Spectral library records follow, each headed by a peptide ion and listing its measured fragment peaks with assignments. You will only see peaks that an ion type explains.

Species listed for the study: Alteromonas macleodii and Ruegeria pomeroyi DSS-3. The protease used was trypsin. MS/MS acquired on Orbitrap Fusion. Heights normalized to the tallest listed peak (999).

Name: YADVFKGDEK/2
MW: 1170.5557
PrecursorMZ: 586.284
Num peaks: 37
159.076 17 internal AD-CO
187.072 33 internal AD
187.107 167 internal DV-CO
207.112 999 a2
215.102 64 internal DV
219.148 23 internal VF-CO
235.107 403 b2
247.143 18 internal VF
258.144 599 y2-H2O
276.156 378 y2
286.139 117 internal ADV
301.150 105 internal KGD
350.134 686 b3
362.172 44 internal DVF
391.183 51 y3
411.720 57 y7 2+
430.193 72 y4-H2O
433.208 44 internal ADVF
448.206 467 y4
469.234 118 y8 2+
504.752 171 y9 2+
558.288 62 y5-H2O
559.268 27 y5-NH3
576.298 280 y5
577.276 68 precursor-H2O 2+
705.356 70 y6-H2O
706.350 24 b6-H2O
723.365 574 y6
804.429 29 y7-H2O
822.434 236 y7
896.412 183 b8
919.454 48 y8-H2O
937.460 588 y8
990.491 41 y9-H2O
991.478 18 y9-NH3
1008.498 296 y9
1025.454 22 b9
P(correct): 0.99

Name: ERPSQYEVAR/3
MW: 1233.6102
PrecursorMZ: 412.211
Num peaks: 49
157.097 37 internal PS-CO
157.109 15 y1-H2O
158.092 137 y1-NH3
171.113 42 internal VA
173.116 24 y3 2+
175.119 570 y1
185.091 37 internal PS
198.088 18 internal SQ-H2O
216.098 20 internal SQ
226.619 18 b4-H2O 2+
229.130 212 y2-NH3
246.156 422 y2
265.118 107 internal YE-CO
268.140 269 b2-H2O
269.124 288 b2-NH3
286.151 223 b2
290.646 34 b5-H2O 2+
293.113 144 internal YE
295.140 22 internal PSQ-H2O
299.651 36 b5 2+
313.151 46 internal PSQ
328.198 79 y3-NH3
345.224 999 y3
365.193 90 b3-H2O
374.192 18 y6-H2O 2+
381.184 17 b6 2+
383.202 22 b3
392.181 22 internal YEV
442.242 52 a4
452.225 384 b4-H2O
456.257 330 y4-H2O
469.253 297 internal RPSQ
470.239 205 b4
474.268 895 y4
570.300 238 a5
580.284 161 b5-H2O
598.294 587 b5
619.320 31 y5-H2O
620.307 21 y5-NH3
637.330 590 y5
733.362 112 a6
743.340 28 b6-H2O
744.336 40 b6-NH3
748.365 38 y6-NH3
761.357 109 b6
852.420 18 y7
862.408 19 a7
873.380 17 b7-NH3
890.400 50 b7
P(correct): 0.99